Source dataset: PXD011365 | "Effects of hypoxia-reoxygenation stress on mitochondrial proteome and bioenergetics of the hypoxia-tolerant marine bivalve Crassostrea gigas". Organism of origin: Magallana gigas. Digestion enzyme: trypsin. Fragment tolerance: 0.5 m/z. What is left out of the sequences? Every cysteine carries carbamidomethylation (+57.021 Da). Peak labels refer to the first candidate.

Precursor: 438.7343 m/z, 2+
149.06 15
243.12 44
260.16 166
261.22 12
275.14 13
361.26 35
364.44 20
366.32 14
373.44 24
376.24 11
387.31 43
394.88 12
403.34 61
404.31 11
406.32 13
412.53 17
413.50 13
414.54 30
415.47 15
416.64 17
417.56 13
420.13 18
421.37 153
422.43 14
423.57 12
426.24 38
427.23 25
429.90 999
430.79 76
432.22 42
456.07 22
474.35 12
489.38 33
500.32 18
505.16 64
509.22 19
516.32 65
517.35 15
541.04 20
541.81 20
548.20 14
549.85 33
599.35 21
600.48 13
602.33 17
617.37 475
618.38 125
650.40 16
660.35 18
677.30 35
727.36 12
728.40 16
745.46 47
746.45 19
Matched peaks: y3 (361.26), y4 (489.38), y5 (617.37), y6 (745.46), y6^2 (373.44), b4 (516.32), b2-NH3 (243.12), b2 or y2 (260.16), precursor-H2O^2 (429.90), b4 iso1 (517.35), y5 iso1 (618.38), y6 iso1 (746.45)
Leading candidate: MQQQTIK
Match confidence: probable, 85%
Also possible: MQTLGAAGK, outside chance, 10%
The evidence is split between these peptides.
PTMs: none
Calculated monoisotopic mass: 875.4535 Da
Mass error: +0.6 ppm
Bonds covered: 4 of 6
Observed mass: 875.454 Da
Residues whose order the peaks leave open: T5-K7